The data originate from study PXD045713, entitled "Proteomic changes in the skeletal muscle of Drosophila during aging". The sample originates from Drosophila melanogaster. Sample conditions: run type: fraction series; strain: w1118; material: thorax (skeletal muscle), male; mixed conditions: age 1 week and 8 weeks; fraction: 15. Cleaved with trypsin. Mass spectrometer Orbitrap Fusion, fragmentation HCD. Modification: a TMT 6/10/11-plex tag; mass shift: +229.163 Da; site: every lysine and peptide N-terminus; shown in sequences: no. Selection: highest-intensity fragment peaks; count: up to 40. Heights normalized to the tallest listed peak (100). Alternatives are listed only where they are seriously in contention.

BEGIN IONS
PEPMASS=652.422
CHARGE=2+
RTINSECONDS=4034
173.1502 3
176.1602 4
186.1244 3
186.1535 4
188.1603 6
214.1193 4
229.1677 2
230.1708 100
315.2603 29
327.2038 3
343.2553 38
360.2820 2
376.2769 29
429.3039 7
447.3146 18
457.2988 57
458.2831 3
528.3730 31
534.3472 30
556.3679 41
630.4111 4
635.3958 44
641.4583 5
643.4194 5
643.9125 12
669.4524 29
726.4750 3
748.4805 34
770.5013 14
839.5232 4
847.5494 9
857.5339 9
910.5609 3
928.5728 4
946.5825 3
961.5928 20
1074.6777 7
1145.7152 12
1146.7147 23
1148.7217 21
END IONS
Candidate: LNVLTSAK (confidence 0.99)
Molecular formula: C53[13C]8H108N12[15N]2O16
Theoretical neutral mass: 1302.8277 Da
Explained intensity: 86%
Cleavages seen: 7 of 7
Species: Drosophila melanogaster
Precursor neutral mass: 1302.829 Da
Stretches of unproven order: none
Assigned peaks: internal NV-28 = 186.1244, internal NV = 214.1193, tag ion = 230.1708, a1 = 315.2603, internal NVL = 327.2038, b1 = 343.2553, y1 = 376.2769, a2 = 429.3039, y2 = 447.3146, b2 = 457.2988, a3 = 528.3730, y3 = 534.3472, b3 = 556.3679, y4 = 635.3958, a4 = 641.4583, precursor-18(2+) = 643.4194, precursor-17(2+) = 643.9125, b4 = 669.4524, y5 = 748.4805, b5 = 770.5013, b6-18 = 839.5232, y6 = 847.5494, b6 = 857.5339, b7-18 = 910.5609, b7 = 928.5728, y7 = 961.5928